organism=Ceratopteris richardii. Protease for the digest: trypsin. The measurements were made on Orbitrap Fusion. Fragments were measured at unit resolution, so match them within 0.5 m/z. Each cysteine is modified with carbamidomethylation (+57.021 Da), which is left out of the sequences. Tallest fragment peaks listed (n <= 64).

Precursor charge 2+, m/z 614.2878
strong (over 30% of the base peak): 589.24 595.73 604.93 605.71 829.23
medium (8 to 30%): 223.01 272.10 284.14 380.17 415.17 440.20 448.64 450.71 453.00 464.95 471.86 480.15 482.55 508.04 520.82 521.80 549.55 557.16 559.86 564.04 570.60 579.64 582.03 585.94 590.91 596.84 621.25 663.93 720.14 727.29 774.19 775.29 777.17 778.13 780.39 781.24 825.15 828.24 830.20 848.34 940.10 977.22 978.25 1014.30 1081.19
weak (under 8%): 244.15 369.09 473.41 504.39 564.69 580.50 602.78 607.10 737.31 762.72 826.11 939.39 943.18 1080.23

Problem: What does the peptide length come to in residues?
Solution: Its length is 12 residues.

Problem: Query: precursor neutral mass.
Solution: 1226.561 Da, obtained as 2 × (m/z − 1.00728).

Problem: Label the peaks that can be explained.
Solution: 464.95: y_4, 564.04: y_5 +V, 621.25: y_6 +G, 720.14: y_7 +V, 777.17: y_8 +G, 848.34: y_9 +A, 977.22: y_10 +E, 570.60: y_11(2+) +Y, 380.17: b_3 +SYE, 508.04: b_5 +AG, 607.10: b_6 +V, 1081.19: b_11, 244.15: y_2-NH3, 589.24: b_6-H2O, 223.01: a_2, 939.39: a_10, 480.15: a_5 or y_10-H2O(2+), 604.93: precursor-H2O(2+), 778.13: y_8 M+1, 978.25: y_10 M+1

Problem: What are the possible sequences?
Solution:
1. SYEAGVGVM[+15.9949]GNK (prob. 0.99)

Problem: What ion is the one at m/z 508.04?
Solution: Ion: b_5. m/z: 508.04. Corresponds to the first 5 residues (SYEAG), charge 1+.

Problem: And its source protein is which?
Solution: Large ribosomal subunit protein uL3c (KP509_08G072800, A0A8T2U6U0), residues 74 to 85.